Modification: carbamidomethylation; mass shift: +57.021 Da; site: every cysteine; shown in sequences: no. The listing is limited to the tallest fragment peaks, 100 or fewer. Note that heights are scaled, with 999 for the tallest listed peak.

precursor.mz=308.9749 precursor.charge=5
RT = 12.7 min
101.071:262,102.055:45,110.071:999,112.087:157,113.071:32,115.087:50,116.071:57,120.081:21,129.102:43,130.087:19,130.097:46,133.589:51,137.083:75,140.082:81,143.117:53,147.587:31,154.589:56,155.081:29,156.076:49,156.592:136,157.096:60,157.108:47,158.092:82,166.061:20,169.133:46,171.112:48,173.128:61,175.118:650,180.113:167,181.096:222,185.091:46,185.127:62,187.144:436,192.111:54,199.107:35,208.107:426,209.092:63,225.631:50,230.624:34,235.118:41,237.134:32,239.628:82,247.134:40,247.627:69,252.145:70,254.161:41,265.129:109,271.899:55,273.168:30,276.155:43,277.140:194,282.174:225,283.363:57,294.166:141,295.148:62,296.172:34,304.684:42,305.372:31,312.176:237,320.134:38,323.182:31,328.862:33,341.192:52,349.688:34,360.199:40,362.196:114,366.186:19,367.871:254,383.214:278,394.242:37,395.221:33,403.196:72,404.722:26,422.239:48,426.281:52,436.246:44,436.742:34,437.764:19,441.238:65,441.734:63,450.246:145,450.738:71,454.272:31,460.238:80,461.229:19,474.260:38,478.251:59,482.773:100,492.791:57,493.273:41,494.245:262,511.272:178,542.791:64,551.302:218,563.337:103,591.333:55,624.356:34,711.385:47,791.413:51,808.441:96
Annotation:
ion	m/z
y1 +R	175.118
y2 +H	312.176
y2^2	156.592
y3 +A	383.214
y3^2	192.111
y4 +Q	511.272
y5 +I	624.356
y6 +S	711.385
y7 +P	808.441
y7^2	404.722
y8^2 +R	482.773
y9^2 +H	551.302
y9^3	367.871
y12^5 +PTL	283.363
y1-18	157.108
y1-17	158.092
y2-18	294.166
y2-17	295.148
y3-17	366.186
y4-17	494.245
y4-17^2	247.627
y7-17	791.413
y8-17^2	474.260
y9-17^2	542.791
b2-18	208.107
b2-17	209.092
b4-18	422.239
b8-18^2	450.246
b8-17^2	450.738
a1	101.071
precursor-18^5	305.372
internal PS-28	157.096
internal PT-28	171.112
internal PT-18	181.096
internal PS	185.091
internal PT	199.107
internal RP	254.161
internal RPS-18	323.182
internal RPS	341.192
internal RPSI	454.272
internal HRPS	478.251
H immonium	110.071
R-17 immonium	112.087
Proposed sequence: QPTLHRPSIQAHR, 99%
Molecular formula: C66H109N25O18; Precursor error: -0.1 ppm; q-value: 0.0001; From protein: DNA-directed RNA polymerase I subunit RPA1 (POLR1A, O95602); Location: 553-565; Protein's organism: Homo sapiens; Neutral mass: 1539.838 Da

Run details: Sample: Homo sapiens. Sample conditions: strain: HEK293T; material: nuclear extract pull-down; extract: mononucleosome pull-down, in-gel digest; bait: H2AK119ub1 mononucleosome and unmodified H2A mononucleosome mixed. Proteins were digested with trypsin. The peptide ions were fragmented by HCD; the mass spectrometer was Q Exactive.